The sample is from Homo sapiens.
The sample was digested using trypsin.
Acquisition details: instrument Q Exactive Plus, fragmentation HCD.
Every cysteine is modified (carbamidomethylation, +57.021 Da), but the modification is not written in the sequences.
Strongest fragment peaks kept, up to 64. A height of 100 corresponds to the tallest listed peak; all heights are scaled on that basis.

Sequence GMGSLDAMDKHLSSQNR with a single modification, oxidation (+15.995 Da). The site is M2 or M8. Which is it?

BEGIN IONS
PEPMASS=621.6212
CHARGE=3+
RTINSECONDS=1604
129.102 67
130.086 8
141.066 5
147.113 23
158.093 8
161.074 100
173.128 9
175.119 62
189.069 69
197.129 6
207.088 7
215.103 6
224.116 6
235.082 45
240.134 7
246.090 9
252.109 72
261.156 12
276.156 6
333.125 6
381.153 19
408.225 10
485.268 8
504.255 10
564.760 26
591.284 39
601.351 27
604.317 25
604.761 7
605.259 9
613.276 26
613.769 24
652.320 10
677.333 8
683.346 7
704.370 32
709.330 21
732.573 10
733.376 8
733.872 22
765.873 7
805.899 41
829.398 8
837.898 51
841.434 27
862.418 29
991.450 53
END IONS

Site = M8; peptide = GMGSLDAM(ox)DKHLSSQNR. Checked against b2 at 189.069, y12²⁺ at 709.330 and y15²⁺ at 837.898: M8 fits, no fit for M2.

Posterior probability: 99%
Interpreted peaks: {"175.119": "y1", "504.255": "y4", "591.284": "y5", "704.370": "y6", "841.434": "y7", "485.268": "y8²⁺", "709.330": "y12²⁺", "765.873": "y13²⁺", "837.898": "y15²⁺", "189.069": "b2", "246.090": "b3", "333.125": "b4", "158.093": "y1-NH3", "677.333": "y12-CH4SO²⁺", "733.872": "y13-CH4SO²⁺", "805.899": "y15-CH4SO²⁺", "829.398": "y15-NH3²⁺", "161.074": "a2"}